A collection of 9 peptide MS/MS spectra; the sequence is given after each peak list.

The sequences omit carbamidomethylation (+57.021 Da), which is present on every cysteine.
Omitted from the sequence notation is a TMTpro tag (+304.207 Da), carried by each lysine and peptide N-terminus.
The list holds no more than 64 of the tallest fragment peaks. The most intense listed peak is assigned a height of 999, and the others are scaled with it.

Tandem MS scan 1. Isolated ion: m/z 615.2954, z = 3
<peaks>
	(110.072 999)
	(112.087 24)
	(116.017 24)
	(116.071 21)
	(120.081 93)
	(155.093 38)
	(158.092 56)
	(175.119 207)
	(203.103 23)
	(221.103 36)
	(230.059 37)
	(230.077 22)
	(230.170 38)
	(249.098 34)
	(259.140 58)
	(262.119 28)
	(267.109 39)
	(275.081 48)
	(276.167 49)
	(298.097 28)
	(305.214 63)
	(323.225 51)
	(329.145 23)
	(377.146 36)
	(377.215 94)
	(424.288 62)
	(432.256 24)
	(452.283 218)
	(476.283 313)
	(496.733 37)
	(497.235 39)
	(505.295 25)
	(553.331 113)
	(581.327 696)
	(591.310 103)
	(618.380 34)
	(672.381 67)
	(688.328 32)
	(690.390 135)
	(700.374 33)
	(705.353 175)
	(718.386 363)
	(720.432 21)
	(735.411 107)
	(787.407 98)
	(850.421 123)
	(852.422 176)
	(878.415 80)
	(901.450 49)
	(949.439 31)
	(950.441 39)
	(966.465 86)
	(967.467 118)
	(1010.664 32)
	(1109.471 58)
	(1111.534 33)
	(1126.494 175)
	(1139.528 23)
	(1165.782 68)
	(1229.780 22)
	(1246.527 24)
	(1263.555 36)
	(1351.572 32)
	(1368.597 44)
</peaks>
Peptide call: FEHCNFNDVTTR
Confidence: near certain, 99%
Assignments: 110.072 immonium H | 581.327 b2 | 718.386 b3 | 476.283 y4 | 452.283 b1 | 175.119 y1 | 852.422 y7 | 705.353 y6 | 1126.494 y9 | 690.390 a3 | 850.421 a4 | 553.331 a2 | 591.310 y5 | 377.215 y3 | 120.081 immonium F | 966.465 y8 | 878.415 b4 | 305.214 cleaved tag | 424.288 a1 | 1109.471 y9-NH3 | 259.140 y2-NH3 | 158.092 y1-NH3 | 276.167 y2 | 275.081 CN internal | 1368.597 b8 | 267.109 EH internal | 497.235 b5++ M+1 | 496.733 b5++ | 377.146 FND internal | 1263.555 y10 | 249.098 EH-H2O internal | 1111.534 a6 | 700.374 b3-H2O | 688.328 y6-NH3 | 1351.572 b8-NH3 | 949.439 y8-NH3 | 298.097 HC internal | 262.119 NF internal | 1246.527 y10-NH3 | 112.087 immonium R-NH3 | 1139.528 b6 | 329.145 NDV internal | 203.103 TT internal | 230.077 ND internal

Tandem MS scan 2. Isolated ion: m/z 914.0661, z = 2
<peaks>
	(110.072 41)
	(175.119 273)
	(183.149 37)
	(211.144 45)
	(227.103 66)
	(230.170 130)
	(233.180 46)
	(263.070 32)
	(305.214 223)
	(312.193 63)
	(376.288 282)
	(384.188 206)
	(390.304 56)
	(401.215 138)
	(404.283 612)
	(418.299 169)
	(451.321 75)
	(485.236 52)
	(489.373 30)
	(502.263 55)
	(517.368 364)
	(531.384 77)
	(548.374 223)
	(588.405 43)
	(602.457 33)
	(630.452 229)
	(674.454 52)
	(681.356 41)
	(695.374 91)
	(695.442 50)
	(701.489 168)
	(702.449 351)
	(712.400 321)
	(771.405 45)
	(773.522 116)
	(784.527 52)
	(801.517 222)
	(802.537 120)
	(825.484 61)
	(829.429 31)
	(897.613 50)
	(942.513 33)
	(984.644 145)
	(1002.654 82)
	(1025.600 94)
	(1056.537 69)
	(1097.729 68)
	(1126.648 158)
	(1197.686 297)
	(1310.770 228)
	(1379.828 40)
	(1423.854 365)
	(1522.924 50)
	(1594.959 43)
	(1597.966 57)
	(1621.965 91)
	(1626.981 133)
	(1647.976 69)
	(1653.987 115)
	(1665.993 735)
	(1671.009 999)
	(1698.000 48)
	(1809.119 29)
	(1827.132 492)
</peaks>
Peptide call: VLLATLSIPITPER
Confidence: near certain, 99%
Assignments: 404.283 b1 | 1827.132 precursor | 1423.854 y13 | 517.368 b2 | 712.400 y6 | 1197.686 y11 | 376.288 a1 | 175.119 y1 | 630.452 b3 | 1310.770 y12 | 305.214 cleaved tag | 384.188 y3-NH3 | 701.489 b4 | 1126.648 y10 | 984.644 b7-H2O | 401.215 y3 | 802.537 b5 | 1025.600 y9 | 695.374 y6-NH3 | 1002.654 b7 | 1097.729 b8-H2O | 227.103 PE internal | 312.193 PIT internal | 825.484 y7 | 502.263 y4 | 485.236 y4-NH3 | 784.527 b5-H2O | 897.613 b6-H2O | 211.144 IP internal | 183.149 IP-CO internal | 602.457 a3 | 489.373 a2

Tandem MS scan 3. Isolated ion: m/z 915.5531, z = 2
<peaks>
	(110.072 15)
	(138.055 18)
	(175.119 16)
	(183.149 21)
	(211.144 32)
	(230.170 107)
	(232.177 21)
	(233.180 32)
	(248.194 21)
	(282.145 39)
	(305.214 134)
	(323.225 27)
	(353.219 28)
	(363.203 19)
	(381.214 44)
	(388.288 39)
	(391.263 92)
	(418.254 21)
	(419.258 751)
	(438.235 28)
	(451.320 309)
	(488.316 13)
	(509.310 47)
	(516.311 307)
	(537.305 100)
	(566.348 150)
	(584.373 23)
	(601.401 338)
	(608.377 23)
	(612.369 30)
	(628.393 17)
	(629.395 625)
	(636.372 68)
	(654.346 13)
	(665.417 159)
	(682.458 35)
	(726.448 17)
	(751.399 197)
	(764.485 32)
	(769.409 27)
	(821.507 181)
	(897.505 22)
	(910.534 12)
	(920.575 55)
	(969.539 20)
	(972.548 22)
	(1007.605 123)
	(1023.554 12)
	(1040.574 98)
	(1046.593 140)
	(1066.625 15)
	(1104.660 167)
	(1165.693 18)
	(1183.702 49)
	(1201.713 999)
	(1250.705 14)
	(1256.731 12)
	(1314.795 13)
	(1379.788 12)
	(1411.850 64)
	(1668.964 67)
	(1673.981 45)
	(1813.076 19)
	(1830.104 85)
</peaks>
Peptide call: NPLPPSVGVVDK
Confidence: near certain, 99%
Assignments: 1201.713 y9 | 419.258 b1 | 629.395 b3 | 601.401 a3 | 451.320 y1 | 516.311 b2 | 821.507 y5 | 1104.660 y8 | 665.417 y3 | 566.348 y2 | 305.214 cleaved tag | 1007.605 y7 | 537.305 PPSVGV internal | 391.263 a1 | 1830.104 precursor | 1411.850 y11 | 920.575 y6 | 1183.702 y9-H2O | 381.214 PPSV internal | 282.145 PPS internal | 211.144 PL internal | 764.485 y4 | 612.369 b3-NH3 | 438.235 PPSVG internal | 183.149 PL-CO internal | 1165.693 b9 | 726.448 b4 | 1066.625 b8 | 488.316 a2 | 1314.795 y10 | 1379.788 b11 | 910.534 b6

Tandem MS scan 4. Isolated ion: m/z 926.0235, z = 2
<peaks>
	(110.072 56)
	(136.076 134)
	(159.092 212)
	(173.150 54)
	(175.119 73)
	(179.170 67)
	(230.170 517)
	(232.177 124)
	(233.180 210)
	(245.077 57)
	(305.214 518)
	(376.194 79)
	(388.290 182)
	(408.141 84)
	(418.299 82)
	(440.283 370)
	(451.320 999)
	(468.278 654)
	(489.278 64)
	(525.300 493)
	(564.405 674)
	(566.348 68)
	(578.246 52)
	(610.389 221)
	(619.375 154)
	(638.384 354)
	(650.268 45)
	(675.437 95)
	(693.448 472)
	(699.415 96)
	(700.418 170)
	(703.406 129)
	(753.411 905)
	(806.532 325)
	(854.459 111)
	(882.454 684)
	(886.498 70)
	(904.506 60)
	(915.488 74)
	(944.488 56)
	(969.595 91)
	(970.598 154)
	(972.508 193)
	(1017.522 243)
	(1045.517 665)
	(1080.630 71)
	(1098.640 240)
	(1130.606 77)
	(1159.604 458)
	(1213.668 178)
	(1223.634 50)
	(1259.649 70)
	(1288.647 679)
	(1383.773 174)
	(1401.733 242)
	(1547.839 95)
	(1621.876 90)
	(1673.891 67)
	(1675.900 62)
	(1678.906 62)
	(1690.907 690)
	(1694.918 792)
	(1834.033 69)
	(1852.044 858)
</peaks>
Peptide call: YGIDEYLELK
Confidence: near certain, 99%
Assignments: 451.320 y1 | 753.411 b4 | 882.454 b5 | 564.405 y2 | 1045.517 b6 | 468.278 b1 | 305.214 cleaved tag | 525.300 b2 | 693.448 y3 | 440.283 a1 | 638.384 b3 | 806.532 y4 | 1017.522 a6 | 1098.640 y6 | 610.389 a3 | 1213.668 y7 | 1383.773 y9 | 136.076 immonium Y | 854.459 a5 | 675.437 y3-H2O | 969.595 y5 | 408.141 DEY internal | 1080.630 y6-H2O | 245.077 DE internal

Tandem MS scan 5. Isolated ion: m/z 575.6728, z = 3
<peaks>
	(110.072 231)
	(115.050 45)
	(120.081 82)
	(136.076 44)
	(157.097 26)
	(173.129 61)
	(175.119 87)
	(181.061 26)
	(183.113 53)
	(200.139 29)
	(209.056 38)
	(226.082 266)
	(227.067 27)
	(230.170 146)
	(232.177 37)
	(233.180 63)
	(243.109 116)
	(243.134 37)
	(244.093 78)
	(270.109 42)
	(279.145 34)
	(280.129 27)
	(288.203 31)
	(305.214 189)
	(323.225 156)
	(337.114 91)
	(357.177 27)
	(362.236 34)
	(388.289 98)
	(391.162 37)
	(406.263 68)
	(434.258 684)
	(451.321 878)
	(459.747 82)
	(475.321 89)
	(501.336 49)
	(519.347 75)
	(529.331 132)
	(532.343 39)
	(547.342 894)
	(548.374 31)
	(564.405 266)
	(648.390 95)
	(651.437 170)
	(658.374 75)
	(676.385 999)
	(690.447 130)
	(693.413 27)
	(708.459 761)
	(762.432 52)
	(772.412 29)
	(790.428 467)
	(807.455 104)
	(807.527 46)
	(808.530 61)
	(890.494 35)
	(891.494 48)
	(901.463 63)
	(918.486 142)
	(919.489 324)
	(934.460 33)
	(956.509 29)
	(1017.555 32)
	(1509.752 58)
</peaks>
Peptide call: ELENQVGSLK
Confidence: near certain, 99%
Assignments: 676.385 b3 | 547.342 b2 | 451.321 y1 | 708.459 y4 | 434.258 b1 | 790.428 b4 | 564.405 y2 | 226.082 EN-H2O internal | 305.214 cleaved tag | 651.437 y3 | 918.486 b5 | 529.331 b2-H2O | 690.447 y4-H2O | 243.109 NQ internal | 648.390 a3 | 244.093 EN internal | 519.347 a2 | 658.374 b3-H2O | 406.263 a1 | 901.463 b5-NH3 | 762.432 a4 | 807.527 y5 | 243.134 LE internal | 890.494 a5 | 1017.555 b6 | 772.412 b4-H2O | 357.177 LEN internal | 157.097 VG internal

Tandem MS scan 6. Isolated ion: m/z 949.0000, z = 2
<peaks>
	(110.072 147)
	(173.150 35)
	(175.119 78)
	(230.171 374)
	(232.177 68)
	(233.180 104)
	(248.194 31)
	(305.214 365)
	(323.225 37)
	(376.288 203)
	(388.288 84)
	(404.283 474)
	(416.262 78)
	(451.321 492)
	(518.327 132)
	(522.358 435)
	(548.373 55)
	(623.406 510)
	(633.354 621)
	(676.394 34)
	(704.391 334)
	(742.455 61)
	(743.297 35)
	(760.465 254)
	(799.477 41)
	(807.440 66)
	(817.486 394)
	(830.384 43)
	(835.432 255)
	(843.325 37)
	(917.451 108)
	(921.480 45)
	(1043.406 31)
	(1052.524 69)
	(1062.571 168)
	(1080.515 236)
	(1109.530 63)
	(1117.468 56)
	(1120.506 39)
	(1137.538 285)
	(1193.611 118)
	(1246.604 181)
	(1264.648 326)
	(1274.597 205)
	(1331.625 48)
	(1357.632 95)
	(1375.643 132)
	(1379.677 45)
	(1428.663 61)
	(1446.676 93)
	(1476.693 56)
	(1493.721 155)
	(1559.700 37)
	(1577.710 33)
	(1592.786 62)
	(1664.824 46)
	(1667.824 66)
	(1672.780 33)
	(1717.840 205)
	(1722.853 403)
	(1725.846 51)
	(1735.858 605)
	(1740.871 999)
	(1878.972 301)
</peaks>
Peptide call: VNDAMNMGHTAK
Confidence: near certain, 99%
Assignments: 633.354 b3 | 623.406 y3 | 451.321 y1 | 404.283 b1 | 522.358 y2 | 817.486 y5 | 305.214 cleaved tag | 704.391 b4 | 1264.648 y9 | 1137.538 b8 | 835.432 b5 | 760.465 y4 | 1080.515 b7 | 1274.597 b9 | 376.288 a1 | 1246.604 a9 | 1062.571 y7 | 1493.721 y11 | 110.072 immonium H | 518.327 b2 | 1375.643 b10 | 1193.611 y8 | 1357.632 b10-H2O | 1446.676 b11 | 1052.524 a7 | 807.440 a5 | 1428.663 b11-H2O | 742.455 y4-H2O | 1476.693 y11-NH3 | 1379.677 y10 | 799.477 y5-H2O | 1120.506 b8-NH3 | 676.394 a4

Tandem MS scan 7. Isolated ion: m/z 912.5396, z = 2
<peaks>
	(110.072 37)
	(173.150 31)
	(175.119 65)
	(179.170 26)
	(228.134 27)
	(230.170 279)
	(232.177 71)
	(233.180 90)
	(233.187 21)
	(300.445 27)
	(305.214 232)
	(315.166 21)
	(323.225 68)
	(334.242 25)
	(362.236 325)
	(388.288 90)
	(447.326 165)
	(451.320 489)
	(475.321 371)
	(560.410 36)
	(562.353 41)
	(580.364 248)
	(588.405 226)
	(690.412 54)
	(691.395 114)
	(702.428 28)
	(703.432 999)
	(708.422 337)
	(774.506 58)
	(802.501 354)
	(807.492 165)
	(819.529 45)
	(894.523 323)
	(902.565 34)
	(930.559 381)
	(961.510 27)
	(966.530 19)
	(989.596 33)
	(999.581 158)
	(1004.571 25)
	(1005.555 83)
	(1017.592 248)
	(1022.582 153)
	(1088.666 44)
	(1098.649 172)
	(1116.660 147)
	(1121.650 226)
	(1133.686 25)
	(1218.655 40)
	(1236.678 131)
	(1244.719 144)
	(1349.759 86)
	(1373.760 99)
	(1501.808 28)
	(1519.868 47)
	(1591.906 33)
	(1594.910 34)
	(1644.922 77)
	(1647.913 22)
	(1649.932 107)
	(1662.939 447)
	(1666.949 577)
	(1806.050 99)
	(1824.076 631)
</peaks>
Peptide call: GILDVQSVQEK
Confidence: near certain, 99%
Assignments: 703.432 b4 | 1824.076 precursor | 451.320 y1 | 930.559 b6 | 475.321 b2 | 802.501 b5 | 708.422 y3 | 362.236 b1 | 894.523 y5 | 580.364 y2 | 1017.592 b7 | 305.214 cleaved tag | 1121.650 y7 | 588.405 b3 | 1098.649 b8-H2O | 807.492 y4 | 447.326 a2 | 999.581 b7-H2O | 1022.582 y6 | 1116.660 b8 | 1244.719 b9 | 1236.678 y8 | 691.395 y3-NH3 | 1373.760 b10 | 1349.759 y9 | 1005.555 y6-NH3 | 774.506 a5 | 690.412 y3-H2O | 1088.666 a8 | 562.353 y2-H2O | 560.410 a3 | 902.565 a6 | 989.596 a7 | 228.134 VQ internal | 334.242 a1 | 1004.571 y6-H2O | 315.166 VQS internal

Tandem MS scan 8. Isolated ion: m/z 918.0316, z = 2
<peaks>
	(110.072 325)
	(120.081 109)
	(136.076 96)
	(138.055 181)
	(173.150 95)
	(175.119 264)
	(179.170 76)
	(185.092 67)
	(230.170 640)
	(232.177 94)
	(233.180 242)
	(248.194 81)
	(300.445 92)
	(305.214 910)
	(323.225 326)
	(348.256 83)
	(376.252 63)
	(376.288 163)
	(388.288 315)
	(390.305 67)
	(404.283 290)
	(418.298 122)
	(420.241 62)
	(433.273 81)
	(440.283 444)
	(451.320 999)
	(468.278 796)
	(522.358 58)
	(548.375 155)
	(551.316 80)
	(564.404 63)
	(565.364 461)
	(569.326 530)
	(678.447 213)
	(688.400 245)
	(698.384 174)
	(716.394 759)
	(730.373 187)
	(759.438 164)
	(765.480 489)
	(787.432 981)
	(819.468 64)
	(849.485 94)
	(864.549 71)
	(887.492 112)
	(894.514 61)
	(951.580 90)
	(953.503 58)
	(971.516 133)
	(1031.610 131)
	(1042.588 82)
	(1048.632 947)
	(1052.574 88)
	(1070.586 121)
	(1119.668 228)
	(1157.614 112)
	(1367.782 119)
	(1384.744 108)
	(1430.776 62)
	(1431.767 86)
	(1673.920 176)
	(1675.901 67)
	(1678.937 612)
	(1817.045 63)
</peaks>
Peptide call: YTFAPSVSLNK
Confidence: near certain, 99%
Assignments: 451.320 y1 | 787.432 b4 | 1048.632 y7 | 305.214 cleaved tag | 468.278 b1 | 716.394 b3 | 569.326 b2 | 765.480 y4 | 565.364 y2 | 440.283 a1 | 688.400 a3 | 1119.668 y8 | 678.447 y3 | 698.384 b3-H2O | 759.438 a4 | 971.516 b6 | 1031.610 y7-NH3 | 1070.586 b7 | 1367.782 y10 | 1157.614 b8 | 120.081 immonium F | 1384.744 b10 | 136.076 immonium Y | 951.580 y6 | 1052.574 b7-H2O | 1042.588 a7 | 551.316 b2-H2O | 864.549 y5 | 185.092 PS internal | 953.503 b6-H2O

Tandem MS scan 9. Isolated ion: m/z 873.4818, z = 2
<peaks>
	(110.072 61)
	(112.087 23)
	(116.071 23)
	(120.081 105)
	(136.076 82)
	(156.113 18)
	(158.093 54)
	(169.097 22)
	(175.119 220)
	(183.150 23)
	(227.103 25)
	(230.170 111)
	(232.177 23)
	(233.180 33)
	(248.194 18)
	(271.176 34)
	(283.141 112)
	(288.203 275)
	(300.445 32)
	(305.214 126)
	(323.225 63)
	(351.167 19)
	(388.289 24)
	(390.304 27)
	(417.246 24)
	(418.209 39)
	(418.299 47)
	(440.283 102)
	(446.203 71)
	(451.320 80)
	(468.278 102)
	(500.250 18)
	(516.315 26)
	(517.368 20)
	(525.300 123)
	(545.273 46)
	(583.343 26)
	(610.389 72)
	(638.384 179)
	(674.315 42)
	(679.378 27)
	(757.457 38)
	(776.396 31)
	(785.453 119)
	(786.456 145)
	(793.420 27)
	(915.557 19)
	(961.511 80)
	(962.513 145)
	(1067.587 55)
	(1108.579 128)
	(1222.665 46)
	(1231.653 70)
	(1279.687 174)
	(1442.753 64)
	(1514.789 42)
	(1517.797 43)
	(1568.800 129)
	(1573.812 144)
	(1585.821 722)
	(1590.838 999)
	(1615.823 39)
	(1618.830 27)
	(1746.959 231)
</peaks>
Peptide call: YGLFPANYVELR
Confidence: near certain, 99%
Assignments: 288.203 y2 | 175.119 y1 | 638.384 b3 | 1108.579 y9 | 305.214 cleaved tag | 525.300 b2 | 785.453 b4 | 283.141 PAN internal | 120.081 immonium F | 468.278 b1 | 440.283 a1 | 136.076 immonium Y | 961.511 y8 | 610.389 a3 | 446.203 PANY internal | 1067.587 b7 | 158.093 y1-NH3 | 545.273 PANYV internal | 674.315 PANYVE internal | 757.457 a4 | 271.176 y2-NH3 | 776.396 y6-NH3 | 793.420 y6 | 679.378 y5 | 516.315 y4 | 417.246 y3 | 112.087 immonium R-NH3

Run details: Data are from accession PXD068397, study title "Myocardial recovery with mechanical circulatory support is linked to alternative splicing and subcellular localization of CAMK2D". Species of origin: Homo sapiens. Protein cleavage by trypsin. Mass spectrometer: Q Exactive HF-X. These are deconvoluted peaks, so an ion of higher charge, the precursor included, can appear at its 1+ m/z.